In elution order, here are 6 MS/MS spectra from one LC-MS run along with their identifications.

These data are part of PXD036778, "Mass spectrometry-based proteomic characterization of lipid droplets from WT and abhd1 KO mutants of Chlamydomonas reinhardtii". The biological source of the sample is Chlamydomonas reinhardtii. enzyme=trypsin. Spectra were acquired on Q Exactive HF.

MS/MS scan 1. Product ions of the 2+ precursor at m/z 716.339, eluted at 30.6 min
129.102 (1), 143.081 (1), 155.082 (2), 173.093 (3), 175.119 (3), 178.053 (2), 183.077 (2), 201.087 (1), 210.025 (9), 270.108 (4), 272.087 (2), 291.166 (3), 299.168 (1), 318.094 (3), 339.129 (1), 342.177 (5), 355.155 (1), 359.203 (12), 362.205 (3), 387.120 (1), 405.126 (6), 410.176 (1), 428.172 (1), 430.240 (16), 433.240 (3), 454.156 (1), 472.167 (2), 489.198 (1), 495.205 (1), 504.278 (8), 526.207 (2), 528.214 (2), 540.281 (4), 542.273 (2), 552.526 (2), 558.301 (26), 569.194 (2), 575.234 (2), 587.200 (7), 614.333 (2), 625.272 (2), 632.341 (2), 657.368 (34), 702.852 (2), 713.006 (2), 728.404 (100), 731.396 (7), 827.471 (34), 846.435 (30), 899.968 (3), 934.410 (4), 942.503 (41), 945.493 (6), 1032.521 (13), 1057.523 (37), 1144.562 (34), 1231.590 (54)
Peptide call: EASSDDVAVQAPSR
Posterior probability: 0.99
Also possible: -
Explained intensity: 77%
Fragment annotation:
y1 175.119
y3 359.203
y4 430.240
y5 558.301
y6 657.368
y7 728.404
y8 827.471
y9 942.503
y10 1057.523
y11 1144.562
y12 1231.590
b2 201.087
y3-NH3 342.177
y5-H2O 540.281
b2-H2O 183.077
b3-H2O 270.108
b5-H2O 472.167
b6-H2O 587.200
a2 173.093
int SDD 318.094
int SSDD 405.126

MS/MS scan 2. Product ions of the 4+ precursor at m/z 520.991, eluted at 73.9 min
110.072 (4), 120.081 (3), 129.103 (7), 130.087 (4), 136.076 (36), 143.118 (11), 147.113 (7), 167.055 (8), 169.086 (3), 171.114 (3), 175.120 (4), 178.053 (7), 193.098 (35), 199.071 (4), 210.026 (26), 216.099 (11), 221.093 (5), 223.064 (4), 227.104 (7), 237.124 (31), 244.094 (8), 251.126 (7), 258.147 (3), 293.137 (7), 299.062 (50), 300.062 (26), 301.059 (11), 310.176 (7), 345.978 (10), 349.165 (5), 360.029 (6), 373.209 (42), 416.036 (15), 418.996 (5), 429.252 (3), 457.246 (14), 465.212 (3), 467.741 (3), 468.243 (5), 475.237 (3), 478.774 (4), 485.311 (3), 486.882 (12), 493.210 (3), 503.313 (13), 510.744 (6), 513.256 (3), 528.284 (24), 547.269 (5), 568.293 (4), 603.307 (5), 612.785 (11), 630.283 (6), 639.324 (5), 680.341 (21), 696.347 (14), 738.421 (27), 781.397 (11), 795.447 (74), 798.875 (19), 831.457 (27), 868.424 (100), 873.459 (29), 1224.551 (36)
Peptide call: GYTYDFEHGPHYLQPEK
Posterior probability: 0.90
Also possible: -
Explained intensity: 19%
Fragment annotation:
y1 147.113
y3 373.209
y10^2+ 603.307
y13^2+ 798.875
b2 221.093
y1-H2O 129.103
y1-NH3 130.087
y2-H2O 258.147
a2 193.098
immonium H 110.072
immonium F 120.081
immonium Y 136.076
Looks chimeric with: NEGPLAFYK (2+, m/z 519.77): b2 244.094, y2 310.176, y3 457.246, y4 528.284, y6 738.421, y7 795.447

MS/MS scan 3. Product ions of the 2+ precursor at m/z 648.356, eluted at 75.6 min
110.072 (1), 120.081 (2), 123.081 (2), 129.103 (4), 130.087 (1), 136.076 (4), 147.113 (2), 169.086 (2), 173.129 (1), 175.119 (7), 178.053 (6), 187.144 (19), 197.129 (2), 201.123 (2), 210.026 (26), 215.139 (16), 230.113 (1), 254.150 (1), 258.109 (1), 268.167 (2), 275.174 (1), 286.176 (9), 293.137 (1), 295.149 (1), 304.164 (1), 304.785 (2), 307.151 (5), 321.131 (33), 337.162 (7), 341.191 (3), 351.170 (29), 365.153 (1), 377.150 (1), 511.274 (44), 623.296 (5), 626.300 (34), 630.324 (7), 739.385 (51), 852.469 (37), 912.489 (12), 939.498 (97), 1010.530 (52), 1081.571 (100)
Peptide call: TLAASLLDAGAHR
Posterior probability: 0.99
Also possible: -
Explained intensity: 76%
Fragment annotation:
y1 175.119
y5 511.274
y6 626.300
y7 739.385
y8 852.469
y9 939.498
y10 1010.530
y11 1081.571
b2 215.139
b3 286.176
y2-NH3 295.149
b2-H2O 197.129
b3-H2O 268.167
a2 187.144
int SL-CO 173.129
int SL 201.123
int AAS 230.113
int AGAH 337.162
immonium H 110.072

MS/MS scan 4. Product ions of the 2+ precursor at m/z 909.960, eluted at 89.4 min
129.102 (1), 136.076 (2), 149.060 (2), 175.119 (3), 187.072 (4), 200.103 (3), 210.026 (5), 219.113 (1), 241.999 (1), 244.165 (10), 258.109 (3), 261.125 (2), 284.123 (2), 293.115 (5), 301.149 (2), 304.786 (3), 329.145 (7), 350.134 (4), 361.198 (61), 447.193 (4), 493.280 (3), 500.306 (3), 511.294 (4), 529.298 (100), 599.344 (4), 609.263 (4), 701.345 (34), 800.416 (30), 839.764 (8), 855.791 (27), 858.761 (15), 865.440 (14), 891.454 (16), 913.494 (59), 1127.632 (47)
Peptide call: AAGEYEATLLVGDPSTPK
Posterior probability: 0.90
Also possible: -
Explained intensity: 66%
Fragment annotation:
y2 244.165
y5 529.298
y7 701.345
y8 800.416
y9 913.494
y11 1127.632
b3 200.103
b4 329.145
y1-H2O 129.102
y17-H2O^2+ 865.440
a4 301.149
int GE 187.072
int AGE 258.109
int EY 293.115
int GEY 350.134
immonium Y 136.076

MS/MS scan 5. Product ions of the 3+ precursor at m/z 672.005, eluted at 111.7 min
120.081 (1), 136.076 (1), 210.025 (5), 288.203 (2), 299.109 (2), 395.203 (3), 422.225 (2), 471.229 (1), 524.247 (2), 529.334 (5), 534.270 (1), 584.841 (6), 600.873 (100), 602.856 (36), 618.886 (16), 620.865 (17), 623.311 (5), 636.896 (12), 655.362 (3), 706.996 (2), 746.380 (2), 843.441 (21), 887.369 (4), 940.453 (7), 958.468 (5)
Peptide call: KEHEVFTSVNPFAFAYK
Posterior probability: 0.90
Also possible: -
Explained intensity: 19%
Fragment annotation:
y6 746.380
y7 843.441
y7^2+ 422.225
b3 395.203
b4 524.247
b5 623.311
b8 958.468
b8-H2O 940.453
b8-NH3^2+ 471.229
immonium F 120.081
immonium Y 136.076

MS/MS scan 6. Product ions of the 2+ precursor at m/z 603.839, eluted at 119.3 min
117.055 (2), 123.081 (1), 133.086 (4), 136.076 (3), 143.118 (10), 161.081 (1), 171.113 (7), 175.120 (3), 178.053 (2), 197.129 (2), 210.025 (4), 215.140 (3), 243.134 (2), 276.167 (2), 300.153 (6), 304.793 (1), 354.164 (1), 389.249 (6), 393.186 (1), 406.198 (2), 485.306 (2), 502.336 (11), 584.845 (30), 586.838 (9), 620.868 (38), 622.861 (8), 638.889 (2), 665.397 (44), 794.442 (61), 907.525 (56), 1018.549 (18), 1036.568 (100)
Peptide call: AVELEYLLTR
Posterior probability: 0.99
Also possible: -
Explained intensity: 76%
Fragment annotation:
y1 175.120
y2 276.167
y3 389.249
y4 502.336
y5 665.397
y6 794.442
y7 907.525
y8 1036.568
b2 171.113
b3 300.153
y4-NH3 485.306
y8-H2O 1018.549
a2 143.118
int LT-H2O 197.129
int LT 215.140
int EL 243.134
int LEY 406.198
immonium Y 136.076